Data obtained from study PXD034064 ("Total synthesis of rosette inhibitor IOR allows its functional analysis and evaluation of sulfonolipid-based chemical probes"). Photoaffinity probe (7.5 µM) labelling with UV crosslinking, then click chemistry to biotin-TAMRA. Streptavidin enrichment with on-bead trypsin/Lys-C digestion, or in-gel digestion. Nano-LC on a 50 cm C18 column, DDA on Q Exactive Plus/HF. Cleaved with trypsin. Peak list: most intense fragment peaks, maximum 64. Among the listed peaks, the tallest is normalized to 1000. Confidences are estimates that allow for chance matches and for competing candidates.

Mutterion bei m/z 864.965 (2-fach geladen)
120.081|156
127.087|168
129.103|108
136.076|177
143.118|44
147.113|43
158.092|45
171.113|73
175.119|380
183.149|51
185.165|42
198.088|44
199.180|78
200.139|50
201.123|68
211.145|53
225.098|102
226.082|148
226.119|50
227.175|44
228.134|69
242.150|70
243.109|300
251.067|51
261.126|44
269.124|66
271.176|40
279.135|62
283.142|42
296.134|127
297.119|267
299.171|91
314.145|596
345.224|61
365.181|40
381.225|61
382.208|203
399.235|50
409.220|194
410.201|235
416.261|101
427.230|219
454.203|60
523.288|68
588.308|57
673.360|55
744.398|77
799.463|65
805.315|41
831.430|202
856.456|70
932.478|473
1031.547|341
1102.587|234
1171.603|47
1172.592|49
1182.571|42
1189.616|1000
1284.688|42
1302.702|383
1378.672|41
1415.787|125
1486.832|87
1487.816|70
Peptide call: QNALISAVTSAQEAAVR (high, 99%)
Matched intensity: 77%
Cleavages seen: 13 of 16
Measured neutral mass: 1727.915 Da
Annotation: 143.118 (int. AV-CO), 158.092 (y1-NH3), 171.113 (int. AV), 175.119 (y1), 199.180 (int. LI-CO), 201.123 (int. IS), 225.098 (b2-H2O), 226.082 (b2-NH3), 227.175 (int. LI), 242.150 (int. AAV), 243.109 (b2), 296.134 (b3-H2O), 297.119 (b3-NH3), 299.171 (int. NAL), 314.145 (b3), 345.224 (y3), 399.235 (y4-NH3), 409.220 (b4-H2O), 410.201 (b4-NH3), 416.261 (y4), 427.230 (b4), 523.288 (b5-NH3), 673.360 (y6), 744.398 (y7), 831.430 (y8), 856.456 (precursor-NH3²⁺), 932.478 (y9), 1031.547 (y10), 1102.587 (y11), 1171.603 (y12-H2O), 1172.592 (y12-NH3), 1189.616 (y12), 1284.688 (y13-H2O), 1302.702 (y13), 1415.787 (y14), 1486.832 (y15)